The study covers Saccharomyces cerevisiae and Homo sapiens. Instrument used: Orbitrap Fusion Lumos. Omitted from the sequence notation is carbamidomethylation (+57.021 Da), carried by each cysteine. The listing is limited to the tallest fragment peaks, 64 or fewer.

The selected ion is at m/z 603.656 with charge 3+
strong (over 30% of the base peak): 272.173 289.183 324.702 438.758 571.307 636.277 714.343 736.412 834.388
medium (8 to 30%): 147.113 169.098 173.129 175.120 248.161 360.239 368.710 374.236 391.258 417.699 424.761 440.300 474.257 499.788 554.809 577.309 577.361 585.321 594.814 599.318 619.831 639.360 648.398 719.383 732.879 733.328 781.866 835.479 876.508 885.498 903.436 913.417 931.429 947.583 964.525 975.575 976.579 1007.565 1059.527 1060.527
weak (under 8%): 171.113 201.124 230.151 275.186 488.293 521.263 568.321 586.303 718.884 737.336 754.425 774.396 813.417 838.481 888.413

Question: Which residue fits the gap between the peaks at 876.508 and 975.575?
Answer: The two peaks differ by 99.067; this matches valine (V), residue mass 99.068.

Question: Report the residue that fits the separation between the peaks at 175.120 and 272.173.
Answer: The gap is 97.053, which matches proline (P), residue mass 97.053.

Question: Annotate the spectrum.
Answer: int(PA) 169.098, int(VA) 171.113, y_1+ 175.120, y_2+ 272.173, b_5++ 289.183, b_6++ 324.702, y_7-H3PO4++ 368.710, b_7++ 374.236, y_7++ 417.699, b_8++ 438.758, b_4+ 440.300, b_9++ 488.293, y_5-H3PO4+ 568.321, b_5+ 577.361, y_6-H3PO4+ 639.360, b_6+ 648.398, y_7-H3PO4+ 736.412, y_6+ 737.336, y_7+ 834.388, y_8-H3PO4+ 835.479, b_8+ 876.508, a_9+ 947.583, y_9-H3PO4+ 964.525, b_9+ 975.575

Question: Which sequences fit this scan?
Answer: RIVAHAVEVPAVQS[+79.9663]PR
Posterior probability: 99%

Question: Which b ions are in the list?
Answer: b4, b5, b6, b7, b8 and b9.

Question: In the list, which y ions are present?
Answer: y1, y2, y6 and y7.